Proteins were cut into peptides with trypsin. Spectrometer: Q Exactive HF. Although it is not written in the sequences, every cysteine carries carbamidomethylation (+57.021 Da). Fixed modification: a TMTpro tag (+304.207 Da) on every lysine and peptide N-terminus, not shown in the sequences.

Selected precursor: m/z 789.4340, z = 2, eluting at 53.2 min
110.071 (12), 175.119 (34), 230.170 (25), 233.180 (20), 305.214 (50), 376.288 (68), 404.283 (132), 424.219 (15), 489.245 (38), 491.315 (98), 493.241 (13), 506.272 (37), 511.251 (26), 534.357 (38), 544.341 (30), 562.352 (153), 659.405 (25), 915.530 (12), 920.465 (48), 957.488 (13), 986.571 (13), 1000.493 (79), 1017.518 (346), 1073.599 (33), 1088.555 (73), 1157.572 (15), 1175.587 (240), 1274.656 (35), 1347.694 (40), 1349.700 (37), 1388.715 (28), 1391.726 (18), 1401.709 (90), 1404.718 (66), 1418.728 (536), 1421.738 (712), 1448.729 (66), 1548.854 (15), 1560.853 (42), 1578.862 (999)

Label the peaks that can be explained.
mz,ion
175.12,y1 +R
506.27,y4 +PFS
404.28,b1 +V
491.32,b2 +S
562.35,b3 +A
659.41,b4 +P
489.25,y4-NH3
544.34,b3-H2O
376.29,a1
534.36,a3
305.21,tag ion

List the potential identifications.
VSAPPSAASPFSR
Confidence: near certain

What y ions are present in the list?
y1 and y4.

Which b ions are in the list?
b1, b2, b3 and b4.

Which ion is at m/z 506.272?
What appears at m/z 506.272 is y4, namely the last 4 residues (PFSR), charge 1+.